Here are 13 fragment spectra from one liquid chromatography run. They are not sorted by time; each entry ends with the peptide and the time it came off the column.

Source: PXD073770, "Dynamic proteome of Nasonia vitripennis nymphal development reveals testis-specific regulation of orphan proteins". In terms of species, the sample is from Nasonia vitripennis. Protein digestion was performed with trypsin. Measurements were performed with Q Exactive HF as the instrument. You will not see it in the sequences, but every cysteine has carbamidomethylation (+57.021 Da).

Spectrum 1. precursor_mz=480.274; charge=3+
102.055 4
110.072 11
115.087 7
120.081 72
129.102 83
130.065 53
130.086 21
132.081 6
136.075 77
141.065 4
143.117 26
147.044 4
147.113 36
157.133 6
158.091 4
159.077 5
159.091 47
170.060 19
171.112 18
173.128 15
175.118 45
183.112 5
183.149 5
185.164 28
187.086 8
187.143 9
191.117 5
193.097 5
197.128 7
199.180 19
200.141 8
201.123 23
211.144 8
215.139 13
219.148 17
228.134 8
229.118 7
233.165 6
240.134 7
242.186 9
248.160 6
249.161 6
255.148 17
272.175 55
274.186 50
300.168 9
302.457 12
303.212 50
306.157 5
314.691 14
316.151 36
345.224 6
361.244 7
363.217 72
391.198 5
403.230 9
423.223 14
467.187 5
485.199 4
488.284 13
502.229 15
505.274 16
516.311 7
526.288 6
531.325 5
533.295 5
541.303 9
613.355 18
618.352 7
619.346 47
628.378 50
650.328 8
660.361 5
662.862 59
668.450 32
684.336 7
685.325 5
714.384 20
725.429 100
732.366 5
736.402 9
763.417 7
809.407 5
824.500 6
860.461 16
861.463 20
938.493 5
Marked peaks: 175.118 (y1 +R) | 303.212 (y2 +K) | 531.325 (y4 +ID) | 628.378 (y5 +P) | 314.691 (y5++) | 725.429 (y6 +P) | 363.217 (y6++) | 824.500 (y7 +V) | 300.168 (b2 +WI) | 502.229 (b4 +SD) | 714.384 (b6 +IV) | 158.091 (y1-NH3) | 618.352 (y11-NH3++) | 272.175 (a2) | 316.151 (internal ISD) | 423.223 (internal PPID) | 159.091 (immonium W)
Rank 1: WISDIVPPIDKR (0.99)
Eluted at 63.4 min

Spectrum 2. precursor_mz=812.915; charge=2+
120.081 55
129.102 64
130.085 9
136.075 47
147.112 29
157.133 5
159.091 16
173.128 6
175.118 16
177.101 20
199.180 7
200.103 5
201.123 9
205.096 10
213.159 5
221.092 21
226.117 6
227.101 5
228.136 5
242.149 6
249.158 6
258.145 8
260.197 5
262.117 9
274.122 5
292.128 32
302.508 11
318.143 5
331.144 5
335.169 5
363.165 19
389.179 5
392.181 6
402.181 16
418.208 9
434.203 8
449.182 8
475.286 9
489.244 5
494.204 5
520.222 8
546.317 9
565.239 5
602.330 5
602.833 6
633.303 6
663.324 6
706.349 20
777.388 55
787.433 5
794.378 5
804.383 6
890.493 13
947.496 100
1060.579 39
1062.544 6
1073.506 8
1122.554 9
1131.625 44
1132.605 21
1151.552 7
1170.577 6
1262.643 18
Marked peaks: 147.112 (y1 +K) | 260.197 (y2 +L) | 475.286 (y5 +GTG) | 546.317 (y6 +A) | 706.349 (y7 +C) | 777.388 (y8 +A) | 947.496 (y10 +GI) | 1060.579 (y11 +L) | 1131.625 (y12 +A) | 1262.643 (y13 +M) | 221.092 (b2 +YG) | 292.128 (b3 +A) | 363.165 (b4 +A) | 494.204 (b5 +M) | 565.239 (b6 +A) | 129.102 (y1-H2O) | 130.085 (y1-NH3) | 274.122 (b3-H2O) | 335.169 (a4) | 200.103 (internal GAA) | 242.149 (internal ALG) | 331.144 (internal GAAM) | 402.181 (internal GIAC) | 136.075 (immonium Y)
Rank 1: YGAAMALGIACAGTGLK (0.99)
Eluted at 70.5 min

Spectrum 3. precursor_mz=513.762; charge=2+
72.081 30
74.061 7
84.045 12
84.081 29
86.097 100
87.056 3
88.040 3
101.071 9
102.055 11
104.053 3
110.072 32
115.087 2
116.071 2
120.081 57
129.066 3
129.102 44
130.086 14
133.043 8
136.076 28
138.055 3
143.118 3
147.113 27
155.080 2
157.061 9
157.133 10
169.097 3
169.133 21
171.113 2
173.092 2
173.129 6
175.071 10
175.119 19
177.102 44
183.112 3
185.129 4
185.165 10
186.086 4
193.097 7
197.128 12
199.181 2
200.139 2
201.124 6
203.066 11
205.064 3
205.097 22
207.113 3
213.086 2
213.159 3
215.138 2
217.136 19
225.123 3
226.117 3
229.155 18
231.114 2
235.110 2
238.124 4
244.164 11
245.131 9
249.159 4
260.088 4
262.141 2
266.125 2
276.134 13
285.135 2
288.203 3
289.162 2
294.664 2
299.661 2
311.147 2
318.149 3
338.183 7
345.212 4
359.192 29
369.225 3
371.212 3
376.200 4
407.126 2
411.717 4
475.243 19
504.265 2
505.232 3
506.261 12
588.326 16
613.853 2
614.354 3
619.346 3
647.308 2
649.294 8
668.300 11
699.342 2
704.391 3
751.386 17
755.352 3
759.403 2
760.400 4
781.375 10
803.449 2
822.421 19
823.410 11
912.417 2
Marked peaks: 175.119 (y1 +R) | 338.183 (y2 +Y) | 475.243 (y3 +H) | 588.326 (y4 +I) | 294.664 (y4++) | 751.386 (y5 +Y) | 376.200 (y5++) | 822.421 (y6 +A) | 411.717 (y6++) | 205.097 (b2 +GF) | 276.134 (b3 +A) | 177.102 (a2) | 207.113 (internal AY-CO) | 235.110 (internal AY) | 86.097 (immonium L/I) | 110.072 (immonium H) | 120.081 (immonium F) | 136.076 (immonium Y)
Rank 1: GFAYIHYR (0.99)
Eluted at 38.7 min

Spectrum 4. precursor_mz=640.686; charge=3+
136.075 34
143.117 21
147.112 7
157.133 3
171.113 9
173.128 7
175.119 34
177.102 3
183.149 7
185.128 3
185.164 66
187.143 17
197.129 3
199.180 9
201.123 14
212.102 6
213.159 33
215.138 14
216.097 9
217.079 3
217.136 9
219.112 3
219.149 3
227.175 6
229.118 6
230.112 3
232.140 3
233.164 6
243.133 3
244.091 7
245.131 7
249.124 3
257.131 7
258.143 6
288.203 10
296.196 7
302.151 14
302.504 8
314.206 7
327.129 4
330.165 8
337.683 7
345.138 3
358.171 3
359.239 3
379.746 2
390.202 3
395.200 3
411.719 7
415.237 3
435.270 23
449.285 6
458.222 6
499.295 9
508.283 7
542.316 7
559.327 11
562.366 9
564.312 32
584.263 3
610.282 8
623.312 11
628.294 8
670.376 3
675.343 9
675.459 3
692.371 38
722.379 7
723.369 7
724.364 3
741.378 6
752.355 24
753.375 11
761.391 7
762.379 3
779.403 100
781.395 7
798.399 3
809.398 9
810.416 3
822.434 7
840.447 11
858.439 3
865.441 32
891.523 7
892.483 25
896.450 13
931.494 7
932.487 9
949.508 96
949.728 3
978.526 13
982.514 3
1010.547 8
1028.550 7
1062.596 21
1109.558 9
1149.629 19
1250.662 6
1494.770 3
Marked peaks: 175.119 (y1 +R) | 288.203 (y2 +L) | 435.270 (y3 +F) | 564.312 (y4 +E) | 692.371 (y5 +Q) | 779.403 (y6 +S) | 390.202 (y6++) | 892.483 (y7 +L) | 949.508 (y8 +G) | 1062.596 (y9 +L) | 1149.629 (y10 +S) | 1250.662 (y11 +T) | 213.159 (b2 +VI) | 314.206 (b3 +T) | 542.316 (b5 +LD) | 670.376 (b6 +Q) | 1028.550 (b10) | 675.343 (y5-NH3) | 337.683 (y5-H2O++) | 761.391 (y6-H2O) | 762.379 (y6-NH3) | 931.494 (y8-H2O) | 932.487 (y8-NH3) | 296.196 (b3-H2O) | 840.447 (b8-H2O) | 1010.547 (b10-H2O) | 185.164 (a2) | 143.117 (internal LG-CO) | 171.113 (internal LG) | 173.128 (internal SL-CO) | 187.143 (internal IT-CO) | 197.129 (internal IT-H2O) | 201.123 (internal SL) | 212.102 (internal QT-H2O) | 215.138 (internal IT) | 216.097 (internal SQ) | 229.118 (internal LD) | 230.112 (internal QT) | 244.091 (internal DQ) | 258.143 (internal SLG) | 327.129 (internal DQT-H2O) | 330.165 (internal TLD) | 345.138 (internal DQT) | 458.222 (internal TLDQ)
Rank 1: VITLDQTSLGLSQEFLR (0.99)
Eluted at 83.4 min

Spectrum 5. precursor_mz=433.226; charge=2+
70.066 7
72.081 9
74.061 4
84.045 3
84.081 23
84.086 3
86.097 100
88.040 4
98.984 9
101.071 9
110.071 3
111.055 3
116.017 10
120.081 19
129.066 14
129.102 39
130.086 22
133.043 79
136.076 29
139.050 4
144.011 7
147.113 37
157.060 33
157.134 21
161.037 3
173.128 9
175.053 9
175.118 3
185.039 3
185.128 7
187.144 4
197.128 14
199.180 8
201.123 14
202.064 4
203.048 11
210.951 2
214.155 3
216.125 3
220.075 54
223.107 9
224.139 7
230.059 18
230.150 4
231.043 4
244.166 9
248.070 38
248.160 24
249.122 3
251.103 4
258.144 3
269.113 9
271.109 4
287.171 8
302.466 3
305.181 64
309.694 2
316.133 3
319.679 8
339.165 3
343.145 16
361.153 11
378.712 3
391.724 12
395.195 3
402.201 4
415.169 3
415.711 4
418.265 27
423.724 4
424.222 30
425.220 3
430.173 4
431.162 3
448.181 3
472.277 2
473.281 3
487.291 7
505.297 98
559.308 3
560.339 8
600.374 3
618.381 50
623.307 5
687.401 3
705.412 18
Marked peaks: 147.113 (y1 +K) | 248.160 (y2 +T) | 305.181 (y3 +G) | 418.265 (y4 +I) | 505.297 (y5 +S) | 618.381 (y6 +I) | 309.694 (y6++) | 705.412 (y7 +S) | 248.070 (b2 +CS) | 361.153 (b3 +I) | 448.181 (b4 +S) | 129.102 (y1-H2O) | 130.086 (y1-NH3) | 230.150 (y2-H2O) | 287.171 (y3-H2O) | 201.123 (y4-NH3++) | 487.291 (y5-H2O) | 600.374 (y6-H2O) | 687.401 (y7-H2O) | 230.059 (b2-H2O) | 343.145 (b3-H2O) | 430.173 (b4-H2O) | 133.043 (a1) | 220.075 (a2) | 424.222 (p-H2O++) | 258.144 (internal SIG) | 74.061 (immonium T) | 84.081 (immonium K-NH3) | 86.097 (immonium L/I)
Rank 1: CSISIGTK (0.99)
Eluted at 26.7 min

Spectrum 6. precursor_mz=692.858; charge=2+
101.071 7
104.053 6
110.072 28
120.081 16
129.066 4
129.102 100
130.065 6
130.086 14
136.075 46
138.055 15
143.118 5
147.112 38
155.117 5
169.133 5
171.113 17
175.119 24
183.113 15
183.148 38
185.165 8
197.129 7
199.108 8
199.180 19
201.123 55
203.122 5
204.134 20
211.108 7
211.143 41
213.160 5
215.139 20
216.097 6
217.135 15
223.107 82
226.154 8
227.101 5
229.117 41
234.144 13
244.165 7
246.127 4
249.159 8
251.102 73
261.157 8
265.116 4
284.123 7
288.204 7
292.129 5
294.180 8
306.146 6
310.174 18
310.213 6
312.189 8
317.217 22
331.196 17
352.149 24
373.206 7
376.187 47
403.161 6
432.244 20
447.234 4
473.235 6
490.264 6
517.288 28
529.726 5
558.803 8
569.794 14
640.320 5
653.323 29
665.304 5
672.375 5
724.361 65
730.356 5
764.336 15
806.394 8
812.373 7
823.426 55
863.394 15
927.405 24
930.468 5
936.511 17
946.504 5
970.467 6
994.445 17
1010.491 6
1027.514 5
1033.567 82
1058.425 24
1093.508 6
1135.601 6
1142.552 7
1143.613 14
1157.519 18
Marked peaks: 147.112 (y1 +K) | 234.144 (y2 +S) | 490.264 (y4 +QQ) | 653.323 (y5 +Y) | 724.361 (y6 +A) | 823.426 (y7 +V) | 936.511 (y8 +L) | 1033.567 (y9 +P) | 517.288 (y9++) | 251.102 (b2 +SY) | 352.149 (b3 +T) | 129.102 (y1-H2O) | 130.086 (y1-NH3) | 473.235 (y4-NH3) | 806.394 (y7-NH3) | 558.803 (y10-H2O++) | 223.107 (a2) | 294.180 (internal TPL-H2O) | 310.213 (internal PLV) | 312.189 (internal TPL) | 101.071 (immonium Q) | 136.075 (immonium Y)
Rank 1: SYTPLVAYQQSK (0.99)
Probable co-eluting peptide: EVVMDFM(ox)AHYK [z=2] - 229.117 (b2) | 310.174 (y2) | 447.234 (y3) | 665.304 (y5) | 812.373 (y6) | 927.405 (y7)
Eluted at 47.2 min

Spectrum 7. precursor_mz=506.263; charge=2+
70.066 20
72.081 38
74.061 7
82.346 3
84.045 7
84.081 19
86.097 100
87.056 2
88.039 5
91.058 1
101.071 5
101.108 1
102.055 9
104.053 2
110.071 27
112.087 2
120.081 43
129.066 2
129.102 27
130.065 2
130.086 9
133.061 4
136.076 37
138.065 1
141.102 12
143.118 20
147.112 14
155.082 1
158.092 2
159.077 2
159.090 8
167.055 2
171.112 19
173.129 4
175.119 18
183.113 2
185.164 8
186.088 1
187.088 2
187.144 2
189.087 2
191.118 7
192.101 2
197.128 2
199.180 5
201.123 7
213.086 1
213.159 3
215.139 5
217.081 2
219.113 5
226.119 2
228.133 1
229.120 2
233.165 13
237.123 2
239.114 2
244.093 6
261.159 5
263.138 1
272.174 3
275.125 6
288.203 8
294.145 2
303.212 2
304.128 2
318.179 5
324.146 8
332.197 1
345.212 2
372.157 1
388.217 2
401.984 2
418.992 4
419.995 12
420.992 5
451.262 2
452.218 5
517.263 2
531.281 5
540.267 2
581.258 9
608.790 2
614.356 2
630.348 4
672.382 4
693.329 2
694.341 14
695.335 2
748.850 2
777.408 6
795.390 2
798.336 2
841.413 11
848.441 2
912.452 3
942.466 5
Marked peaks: 147.112 (y1 +K) | 294.145 (y2 +M(ox)) | 452.218 (y4 +GT) | 581.258 (y5 +E) | 694.341 (y6 +L) | 841.413 (y7 +F) | 912.452 (y8 +A) | 171.112 (b2 +VA) | 318.179 (b3 +F) | 129.102 (y1-H2O) | 130.086 (y1-NH3) | 388.217 (y4-CH4SO) | 517.263 (y5-CH4SO) | 630.348 (y6-CH4SO) | 777.408 (y7-CH4SO) | 143.118 (a2) | 159.077 (internal GT) | 191.118 (internal AF-CO) | 219.113 (internal AF) | 233.165 (internal FL-CO) | 261.159 (internal FL) | 332.197 (internal AFL) | 72.081 (immonium V) | 74.061 (immonium T) | 84.045 (immonium E-H2O) | 84.081 (immonium K-NH3) | 86.097 (immonium L/I) | 101.108 (immonium K) | 102.055 (immonium E) | 104.053 (immonium M) | 120.081 (immonium F)
Rank 1: VAFLEGTM(ox)K (0.99)
Eluted at 42.1 min

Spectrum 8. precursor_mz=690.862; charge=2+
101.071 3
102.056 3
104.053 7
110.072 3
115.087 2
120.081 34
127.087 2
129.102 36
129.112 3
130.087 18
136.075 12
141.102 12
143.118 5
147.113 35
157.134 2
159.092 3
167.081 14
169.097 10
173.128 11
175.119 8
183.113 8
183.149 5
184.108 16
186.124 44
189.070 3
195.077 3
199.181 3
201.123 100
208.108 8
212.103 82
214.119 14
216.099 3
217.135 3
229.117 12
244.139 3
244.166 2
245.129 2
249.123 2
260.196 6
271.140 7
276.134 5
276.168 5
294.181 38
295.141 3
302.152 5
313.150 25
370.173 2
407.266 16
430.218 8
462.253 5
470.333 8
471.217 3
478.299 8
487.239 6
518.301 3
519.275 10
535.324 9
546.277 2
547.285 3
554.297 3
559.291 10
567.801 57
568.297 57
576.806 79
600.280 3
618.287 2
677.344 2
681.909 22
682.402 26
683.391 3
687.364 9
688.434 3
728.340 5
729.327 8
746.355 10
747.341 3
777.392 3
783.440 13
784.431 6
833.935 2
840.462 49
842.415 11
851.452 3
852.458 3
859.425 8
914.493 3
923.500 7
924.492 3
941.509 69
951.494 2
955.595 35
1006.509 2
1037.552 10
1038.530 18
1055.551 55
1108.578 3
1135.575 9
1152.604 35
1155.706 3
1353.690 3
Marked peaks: 147.113 (y1 +K) | 294.181 (y2 +F) | 407.266 (y3 +I) | 535.324 (y4 +Q) | 783.440 (y6 +TF) | 840.462 (y7 +G) | 941.509 (y8 +T) | 1055.551 (y9 +N) | 1152.604 (y10 +P) | 576.806 (y10++) | 229.117 (b2 +DL) | 129.102 (y1-H2O) | 130.087 (y1-NH3) | 276.168 (y2-H2O) | 518.301 (y4-NH3) | 923.500 (y8-H2O) | 924.492 (y8-NH3) | 462.253 (y8-H2O++) | 1037.552 (y9-H2O) | 1038.530 (y9-NH3) | 519.275 (y9-H2O++) | 1135.575 (y10-NH3) | 567.801 (y10-H2O++) | 568.297 (y10-NH3++) | 201.123 (a2) | 184.108 (internal PN-CO) | 212.103 (internal PN) | 216.099 (internal NT) | 249.123 (internal TF) | 276.134 (internal FQ) | 295.141 (internal PNT-H2O) | 313.150 (internal PNT) | 370.173 (internal PNTG) | 471.217 (internal PNTGT) | 618.287 (internal PNTGTF) | 101.071 (immonium Q) | 120.081 (immonium F)
Rank 1: DLPNTGTFQIFK (0.99)
Eluted at 80.1 min

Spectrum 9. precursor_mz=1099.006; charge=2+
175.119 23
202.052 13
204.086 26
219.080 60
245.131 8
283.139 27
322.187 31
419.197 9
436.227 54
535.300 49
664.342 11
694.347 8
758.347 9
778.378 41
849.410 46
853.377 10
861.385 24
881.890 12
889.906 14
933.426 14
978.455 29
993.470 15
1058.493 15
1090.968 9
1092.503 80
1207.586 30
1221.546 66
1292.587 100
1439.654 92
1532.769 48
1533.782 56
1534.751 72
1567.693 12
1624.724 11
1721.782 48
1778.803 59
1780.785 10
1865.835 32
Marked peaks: 175.119 (y1 +R) | 322.187 (y2 +F) | 436.227 (y3 +N) | 535.300 (y4 +V) | 664.342 (y5 +E) | 778.378 (y6 +N) | 849.410 (y7 +A) | 978.455 (y8 +E) | 1092.503 (y9 +N) | 1221.546 (y10 +E) | 1292.587 (y11 +A) | 1439.654 (y12 +F) | 1567.693 (y13 +Q) | 1624.724 (y14 +G) | 1721.782 (y15 +P) | 861.385 (y15++) | 1778.803 (y16 +G) | 889.906 (y16++) | 1865.835 (y17 +S) | 933.426 (y17++) | 219.080 (b2 +AM(ox)) | 419.197 (b4 +LS) | 758.347 (b8) | 694.347 (b8-CH4SO) | 283.139 (internal PGQ)
Rank 1: AM(ox)LSGPGQFAENEANEVNFR (0.99)
Eluted at 66.4 min

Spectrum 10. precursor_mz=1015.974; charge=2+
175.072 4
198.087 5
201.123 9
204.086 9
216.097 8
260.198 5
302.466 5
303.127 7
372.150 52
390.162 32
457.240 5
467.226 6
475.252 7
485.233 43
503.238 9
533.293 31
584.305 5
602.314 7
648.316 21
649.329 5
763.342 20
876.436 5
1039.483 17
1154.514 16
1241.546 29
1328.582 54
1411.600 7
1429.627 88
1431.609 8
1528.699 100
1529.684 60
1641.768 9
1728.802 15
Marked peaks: 260.198 (y2 +IK) | 533.293 (y5 +GSE) | 648.316 (y6 +D) | 763.342 (y7 +D) | 876.436 (y8 +L) | 1039.483 (y9 +Y) | 1154.514 (y10 +D) | 1241.546 (y11 +S) | 1328.582 (y12 +S) | 1429.627 (y13 +T) | 1528.699 (y14 +V) | 1641.768 (y15 +I) | 1728.802 (y16 +S) | 175.072 (b2 +SS) | 303.127 (b3 +Q) | 390.162 (b4 +S) | 503.238 (b5 +I) | 602.314 (b6 +V) | 1411.600 (y13-H2O) | 372.150 (b4-H2O) | 485.233 (b5-H2O) | 584.305 (b6-H2O) | 475.252 (a5) | 198.087 (internal SQ-H2O) | 201.123 (internal SI) | 216.097 (internal SQ)
Rank 1: SSQSIVTSSDYLDDGSEIK (0.99)
Eluted at 59.2 min

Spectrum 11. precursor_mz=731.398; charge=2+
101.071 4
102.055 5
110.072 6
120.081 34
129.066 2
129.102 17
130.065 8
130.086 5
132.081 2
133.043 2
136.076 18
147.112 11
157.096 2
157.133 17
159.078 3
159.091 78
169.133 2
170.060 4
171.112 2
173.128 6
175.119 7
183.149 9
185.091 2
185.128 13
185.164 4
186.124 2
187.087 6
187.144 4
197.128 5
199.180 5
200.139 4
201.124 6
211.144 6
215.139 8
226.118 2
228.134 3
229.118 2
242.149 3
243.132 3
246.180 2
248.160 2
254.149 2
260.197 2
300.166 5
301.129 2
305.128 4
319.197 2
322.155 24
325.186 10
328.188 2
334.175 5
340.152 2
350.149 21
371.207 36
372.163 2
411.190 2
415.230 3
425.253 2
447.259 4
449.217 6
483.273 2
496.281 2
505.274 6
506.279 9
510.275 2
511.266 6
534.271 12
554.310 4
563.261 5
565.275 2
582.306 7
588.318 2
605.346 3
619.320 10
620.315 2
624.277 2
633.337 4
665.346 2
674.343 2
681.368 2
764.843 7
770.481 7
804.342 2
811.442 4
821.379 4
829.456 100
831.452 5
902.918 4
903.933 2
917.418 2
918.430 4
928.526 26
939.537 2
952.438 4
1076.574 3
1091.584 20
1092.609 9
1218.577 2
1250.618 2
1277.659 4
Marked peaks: 147.112 (y1 +K) | 248.160 (y2 +T) | 319.197 (y3 +A) | 505.274 (y4 +W) | 619.320 (y5 +N) | 829.456 (y7 +PI) | 415.230 (y7++) | 928.526 (y8 +V) | 1091.584 (y9 +Y) | 1277.659 (y10 +W) | 185.128 (b2 +AL) | 371.207 (b3 +W) | 534.271 (b4 +Y) | 633.337 (b5 +V) | 129.102 (y1-H2O) | 130.086 (y1-NH3) | 811.442 (y7-H2O) | 157.133 (a2) | 506.279 (a4) | 605.346 (a5) | 169.133 (internal VP-CO) | 183.149 (internal PI-CO) | 197.128 (internal VP) | 200.139 (internal IN-CO) | 211.144 (internal PI) | 228.134 (internal IN) | 301.129 (internal NW) | 322.155 (internal WY-CO) | 325.186 (internal PIN) | 350.149 (internal WY) | 449.217 (internal WYV) | 511.266 (internal PINW) | 582.306 (internal PINWA) | 136.076 (immonium Y) | 159.091 (immonium W)
Rank 1: ALWYVPINWATK (0.99)
Eluted at 84.1 min

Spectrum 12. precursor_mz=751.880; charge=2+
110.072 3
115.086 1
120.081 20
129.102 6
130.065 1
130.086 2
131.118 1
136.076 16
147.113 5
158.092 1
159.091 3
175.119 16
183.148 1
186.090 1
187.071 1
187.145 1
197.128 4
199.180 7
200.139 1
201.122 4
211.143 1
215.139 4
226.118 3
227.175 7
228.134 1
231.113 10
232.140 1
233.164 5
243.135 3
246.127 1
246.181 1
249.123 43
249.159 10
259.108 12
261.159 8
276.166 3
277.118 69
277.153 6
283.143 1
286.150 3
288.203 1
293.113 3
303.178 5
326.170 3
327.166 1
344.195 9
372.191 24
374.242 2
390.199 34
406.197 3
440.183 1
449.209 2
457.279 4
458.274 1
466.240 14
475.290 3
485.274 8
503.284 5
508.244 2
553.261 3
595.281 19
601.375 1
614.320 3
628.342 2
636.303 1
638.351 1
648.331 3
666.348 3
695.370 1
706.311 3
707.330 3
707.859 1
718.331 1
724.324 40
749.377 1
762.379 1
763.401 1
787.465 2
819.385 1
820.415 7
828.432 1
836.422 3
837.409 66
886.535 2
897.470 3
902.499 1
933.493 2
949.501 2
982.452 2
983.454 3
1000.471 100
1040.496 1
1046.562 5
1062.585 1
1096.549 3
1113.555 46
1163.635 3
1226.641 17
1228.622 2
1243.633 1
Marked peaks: 175.119 (y1 +R) | 303.178 (y2 +Q) | 466.240 (y3 +Y) | 595.281 (y4 +E) | 724.324 (y5 +E) | 837.409 (y6 +L) | 1000.471 (y7 +Y) | 1113.555 (y8 +L) | 1226.641 (y9 +L) | 277.118 (b2 +EF) | 390.199 (b3 +L) | 503.284 (b4 +L) | 666.348 (b5 +Y) | 158.092 (y1-NH3) | 286.150 (y2-NH3) | 449.209 (y3-NH3) | 706.311 (y5-H2O) | 982.452 (y7-H2O) | 983.454 (y7-NH3) | 259.108 (b2-H2O) | 372.191 (b3-H2O) | 485.274 (b4-H2O) | 249.123 (a2) | 475.290 (a4) | 638.351 (a5) | 199.180 (internal LL-CO) | 215.139 (internal LE-CO) | 227.175 (internal LL) | 233.164 (internal FL-CO) | 243.135 (internal LE) | 249.159 (internal LY-CO) | 261.159 (internal FL) | 277.153 (internal LY) | 293.113 (internal EY) | 374.242 (internal FLL) | 406.197 (internal YLE) | 120.081 (immonium F) | 136.076 (immonium Y)
Rank 1: EFLLYLEEYQR (0.99)
Eluted at 81.8 min

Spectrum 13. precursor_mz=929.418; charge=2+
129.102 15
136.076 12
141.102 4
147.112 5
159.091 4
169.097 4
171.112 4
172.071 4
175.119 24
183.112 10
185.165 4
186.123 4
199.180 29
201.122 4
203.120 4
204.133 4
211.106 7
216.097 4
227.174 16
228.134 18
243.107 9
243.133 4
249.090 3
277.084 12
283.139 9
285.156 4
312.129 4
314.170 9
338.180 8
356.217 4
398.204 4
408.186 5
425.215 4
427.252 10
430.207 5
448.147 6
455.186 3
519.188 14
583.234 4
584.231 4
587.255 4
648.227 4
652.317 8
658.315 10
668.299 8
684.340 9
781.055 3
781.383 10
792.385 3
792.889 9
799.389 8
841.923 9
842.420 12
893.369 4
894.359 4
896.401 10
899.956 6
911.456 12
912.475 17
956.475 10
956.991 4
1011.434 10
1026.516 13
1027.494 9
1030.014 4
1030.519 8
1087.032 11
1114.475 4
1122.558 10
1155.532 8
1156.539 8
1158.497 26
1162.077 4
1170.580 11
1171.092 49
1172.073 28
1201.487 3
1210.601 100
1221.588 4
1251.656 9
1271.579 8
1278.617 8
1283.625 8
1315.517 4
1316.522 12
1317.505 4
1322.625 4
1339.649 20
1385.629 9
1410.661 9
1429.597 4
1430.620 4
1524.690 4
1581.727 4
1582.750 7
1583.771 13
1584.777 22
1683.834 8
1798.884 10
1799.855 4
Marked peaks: 175.119 (y1 +R) | 652.317 (y5) | 799.389 (y6 +F) | 912.475 (y7 +L) | 1026.516 (y8 +N) | 1210.601 (y10 +PS) | 1339.649 (y11 +E) | 1581.727 (y14 +GNA) | 277.084 (b2 +M(ox)E) | 448.147 (b4 +GN) | 519.188 (b5 +A) | 648.227 (b6 +E) | 1322.625 (y11-NH3) | 455.186 (b5-CH4SO) | 584.231 (b6-CH4SO) | 249.090 (a2) | 243.107 (internal GNA)
Rank 1: M(ox)EGNAEPSNLFCFAVR (0.99)
Eluted at 78.7 min